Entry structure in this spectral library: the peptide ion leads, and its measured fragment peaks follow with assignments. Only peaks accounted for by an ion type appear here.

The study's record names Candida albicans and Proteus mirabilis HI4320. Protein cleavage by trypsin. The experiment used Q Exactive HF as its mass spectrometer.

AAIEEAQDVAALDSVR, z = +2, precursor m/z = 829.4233
add_peak(143.081, 16) b2
add_peak(157.134, 13) internal-AI-CO
add_peak(158.092, 5) y1-NH3
add_peak(159.113, 3) internal-SV-CO
add_peak(169.096, 5) internal-SV-H2O
add_peak(175.119, 40) y1
add_peak(183.076, 6) internal-EA-H2O
add_peak(185.128, 12) internal-AI
add_peak(187.107, 5) internal-SV
add_peak(200.103, 10) internal-AQ
add_peak(201.086, 11) internal-EA
add_peak(215.139, 18) internal-IE-CO
add_peak(228.170, 3) a3
add_peak(231.097, 7) internal-EE-CO
add_peak(241.081, 14) internal-EE-H2O
add_peak(242.149, 3) internal-VAA
add_peak(243.134, 41) internal-IE
add_peak(244.093, 6) internal-QD
add_peak(256.165, 38) b3
add_peak(257.164, 6) y2-NH3
add_peak(259.092, 22) internal-EE
add_peak(274.187, 7) y2
add_peak(286.139, 6) internal-DVA
add_peak(311.136, 8) internal-EAQ-H2O
add_peak(312.118, 27) internal-EEA-H2O
add_peak(314.169, 7) internal-AIE
add_peak(315.130, 9) internal-AQD
add_peak(329.145, 7) internal-EAQ
add_peak(330.129, 24) internal-EEA
add_peak(343.161, 11) internal-QDV
add_peak(344.192, 4) y3-NH3
add_peak(357.174, 5) internal-DVAA
add_peak(361.219, 100) y3
add_peak(367.197, 5) b4-H2O
add_peak(371.195, 3) internal-AALD
add_peak(372.176, 18) internal-IEE
add_peak(385.207, 16) b4
add_peak(414.197, 4) internal-AQDV
add_peak(443.214, 9) internal-AIEE
add_peak(459.216, 7) y4-NH3
add_peak(476.247, 27) y4
add_peak(486.256, 8) a5
add_peak(496.239, 4) b5-H2O
add_peak(514.250, 14) b5
add_peak(557.289, 5) a6
add_peak(572.301, 3) y5-NH3
add_peak(585.288, 8) b6
add_peak(589.329, 28) y5
add_peak(660.367, 51) y6
add_peak(714.375, 4) y7-NH3
add_peak(731.404, 96) y7
add_peak(928.475, 4) y9-NH3
add_peak(945.499, 69) y9
add_peak(1055.541, 7) y10-H2O
add_peak(1056.534, 18) y10-NH3
add_peak(1073.557, 56) y10
add_peak(1127.561, 4) y11-NH3
add_peak(1144.594, 70) y11
add_peak(1255.626, 8) y12-H2O
add_peak(1273.639, 37) y12
add_peak(1367.639, 3) b14-NH3
add_peak(1402.675, 28) y13
Assignment confidence: near certain, 99%

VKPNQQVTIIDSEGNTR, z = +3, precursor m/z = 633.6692
add_peak(158.092, 6) y1-NH3
add_peak(175.119, 23) y1
add_peak(183.113, 9) internal-VT-H2O
add_peak(184.107, 3) internal-PN-CO
add_peak(187.144, 18) internal-TI-CO
add_peak(189.087, 3) internal-SE-CO
add_peak(197.128, 5) internal-TI-H2O
add_peak(199.071, 3) internal-SE-H2O
add_peak(201.122, 7) internal-VT
add_peak(203.065, 3) internal-DS
add_peak(211.143, 4) b2-NH3
add_peak(212.103, 18) internal-PN
add_peak(215.138, 8) internal-TI
add_peak(217.082, 7) internal-SE
add_peak(228.170, 22) b2
add_peak(243.108, 3) internal-NQ
add_peak(257.123, 3) internal-QQ
add_peak(259.140, 6) y2-NH3
add_peak(276.165, 7) y2
add_peak(284.165, 3) b5^2
add_peak(340.161, 25) internal-PNQ
add_peak(373.181, 5) y3-NH3
add_peak(390.208, 5) y3
add_peak(430.204, 5) y4-NH3
add_peak(439.246, 5) b8-H2O^2
add_peak(447.230, 63) y4
add_peak(468.218, 31) internal-PNQQ
add_peak(567.286, 23) internal-PNQQV
add_peak(576.274, 21) y5
add_peak(645.290, 6) y6-H2O
add_peak(663.305, 98) y6
add_peak(668.332, 10) internal-PNQQVT
add_peak(678.355, 4) b6-NH3
add_peak(695.382, 10) b6
add_peak(746.387, 3) b14-H2O^2
add_peak(760.318, 9) y7-H2O
add_peak(778.329, 100) y7
add_peak(794.456, 6) b7
add_peak(873.404, 7) y8-H2O
add_peak(877.488, 21) b8-H2O
add_peak(891.415, 56) y8
add_peak(895.498, 15) b8
add_peak(1004.497, 18) y9
add_peak(1008.583, 9) b9
add_peak(1105.545, 11) y10
Assignment confidence: near certain, 98%